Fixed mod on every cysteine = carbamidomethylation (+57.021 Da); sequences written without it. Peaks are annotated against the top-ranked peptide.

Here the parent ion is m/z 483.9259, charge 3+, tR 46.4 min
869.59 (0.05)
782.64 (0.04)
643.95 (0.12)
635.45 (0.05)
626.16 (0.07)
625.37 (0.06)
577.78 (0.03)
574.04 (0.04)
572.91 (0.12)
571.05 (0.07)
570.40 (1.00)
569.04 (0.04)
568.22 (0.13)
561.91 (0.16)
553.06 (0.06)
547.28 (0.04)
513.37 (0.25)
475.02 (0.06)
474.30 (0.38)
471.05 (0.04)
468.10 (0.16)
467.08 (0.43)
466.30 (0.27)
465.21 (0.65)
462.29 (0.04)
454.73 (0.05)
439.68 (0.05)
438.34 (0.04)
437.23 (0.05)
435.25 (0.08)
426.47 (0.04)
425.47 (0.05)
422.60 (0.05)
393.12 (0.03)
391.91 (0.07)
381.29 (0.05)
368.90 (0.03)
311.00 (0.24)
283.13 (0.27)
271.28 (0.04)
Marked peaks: 782.64 (y6), 391.91 (y6^2), 869.59 (y7 +S), 643.95 (y11^2), 465.21 (b4-NH3), 283.13 (a2), 513.37 (b9^2 or y9^2), 466.30 (b4-NH3+i)
Matches:
  YFNGVSPLFLHR, strong
Share of listed intensity explained: 31% | Bonds covered: 3 of 11 | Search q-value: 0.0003 | Order taken from the database: F2-V5, P7-R12

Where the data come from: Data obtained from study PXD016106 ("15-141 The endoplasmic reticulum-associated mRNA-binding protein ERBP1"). The specimen is from Trypanosoma brucei. Recorded for this sample: material: bloodstream-form cells, affinity-purified protein complexes; extract: tandem affinity purification eluate. Digestion protease: trypsin. Measured on LTQ Orbitrap (CID). Low-resolution MS/MS; allow 0.5 m/z on fragment masses.